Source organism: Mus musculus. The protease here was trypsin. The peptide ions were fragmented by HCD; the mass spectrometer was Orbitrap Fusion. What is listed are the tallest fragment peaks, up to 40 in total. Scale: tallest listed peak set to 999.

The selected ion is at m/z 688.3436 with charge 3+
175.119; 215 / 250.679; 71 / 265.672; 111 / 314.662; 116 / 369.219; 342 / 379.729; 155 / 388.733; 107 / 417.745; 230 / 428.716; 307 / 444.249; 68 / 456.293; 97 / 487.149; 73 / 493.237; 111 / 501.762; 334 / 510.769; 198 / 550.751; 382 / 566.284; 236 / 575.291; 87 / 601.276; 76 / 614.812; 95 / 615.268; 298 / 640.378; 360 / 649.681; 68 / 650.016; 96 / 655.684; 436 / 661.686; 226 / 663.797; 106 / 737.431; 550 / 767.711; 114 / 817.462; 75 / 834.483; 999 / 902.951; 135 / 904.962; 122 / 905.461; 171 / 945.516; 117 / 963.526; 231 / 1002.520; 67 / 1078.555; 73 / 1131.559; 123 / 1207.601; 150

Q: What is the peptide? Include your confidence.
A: [TMTpro]-RS[Phospho]LDEDEPPPSPLAR, probability 0.99

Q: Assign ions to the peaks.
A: y8 (834.483), y7 (737.431), prec-H3PO4 3+ (655.684), b6 2+ (550.751), y6 (640.378), y7 2+ (369.219), b6-H3PO4 2+ (501.762), b4 2+ (428.716), b7 2+ (615.268), b7-H3PO4 2+ (566.284), y9 (963.526), y8 2+ (417.745), y1 (175.119), b4-H3PO4 2+ (379.729), y11 (1207.601), b7-H3PO4 (1131.559), y9-H2O (945.516), b2 2+ (314.662), b2-H3PO4 2+ (265.672), b5 2+ (493.237), b8 2+ (663.797), y4 (456.293), b8-H3PO4 2+ (614.812), y8-NH3 (817.462), y10 (1078.555), b5-H3PO4 2+ (444.249), b6-H3PO4 (1002.520)

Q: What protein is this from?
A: Sterile alpha motif domain-containing protein 14 (Samd14, Q8K070), residues 107 to 121.

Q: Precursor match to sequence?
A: Expected m/z 688.3425; deviation +1.6 ppm.